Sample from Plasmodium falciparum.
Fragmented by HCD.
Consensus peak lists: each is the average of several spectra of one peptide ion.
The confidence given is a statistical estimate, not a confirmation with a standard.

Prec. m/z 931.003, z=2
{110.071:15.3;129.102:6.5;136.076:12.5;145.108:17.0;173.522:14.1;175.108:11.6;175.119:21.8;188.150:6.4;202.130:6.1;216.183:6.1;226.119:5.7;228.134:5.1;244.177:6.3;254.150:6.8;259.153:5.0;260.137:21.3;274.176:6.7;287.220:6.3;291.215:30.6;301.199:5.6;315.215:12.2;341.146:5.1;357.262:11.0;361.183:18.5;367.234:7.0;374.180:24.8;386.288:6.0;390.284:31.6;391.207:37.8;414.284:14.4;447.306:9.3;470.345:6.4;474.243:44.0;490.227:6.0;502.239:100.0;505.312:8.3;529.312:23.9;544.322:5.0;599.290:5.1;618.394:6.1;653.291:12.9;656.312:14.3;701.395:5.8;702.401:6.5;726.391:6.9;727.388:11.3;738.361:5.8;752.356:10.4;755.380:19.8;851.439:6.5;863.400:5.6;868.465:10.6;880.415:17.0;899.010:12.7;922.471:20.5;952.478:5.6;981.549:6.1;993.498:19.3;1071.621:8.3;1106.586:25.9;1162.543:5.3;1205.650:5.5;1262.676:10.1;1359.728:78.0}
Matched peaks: 291.215 (y1 +K[iTRAQ4plex]) | 390.284 (y2 +V) | 505.312 (y3 +D) | 618.394 (y4 +L) | 1071.621 (y8) | 202.130 (b1 +[iTRAQ4plex]-G) | 315.215 (b2 +L) | 414.284 (b3 +V) | 529.312 (b4 +D) | 726.391 (b6-64) | 287.220 (a2) | 386.288 (a3) | 899.010 (prec-64^2) | 145.108 (tag ion)
Best hit: [iTRAQ4plex]-GLVDM[Oxidation]NPDQILDVK[iTRAQ4plex]
ID confidence: 99%
PTMs: an iTRAQ 4-plex tag on the N-terminus, oxidation on M5 and an iTRAQ 4-plex tag on K14
Molecular formula: C75[13C]6H137N19[15N]2O26S
Residues the ladder does not order: M5-N6, P7-I10